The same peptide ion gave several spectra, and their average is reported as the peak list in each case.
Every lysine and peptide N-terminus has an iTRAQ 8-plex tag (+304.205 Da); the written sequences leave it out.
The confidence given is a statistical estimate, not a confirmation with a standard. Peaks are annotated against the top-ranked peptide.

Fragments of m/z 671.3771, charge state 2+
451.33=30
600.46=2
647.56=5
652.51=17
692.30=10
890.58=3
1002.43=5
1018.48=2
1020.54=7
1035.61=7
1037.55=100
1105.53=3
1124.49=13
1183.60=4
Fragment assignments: 451.33 = y(1) or a(2)
Best candidate: SSPDAEK [low]

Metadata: In terms of species, the sample is from Arabidopsis thaliana. Fragmentation was carried out by CID. Fragment tolerance: 0.5 m/z.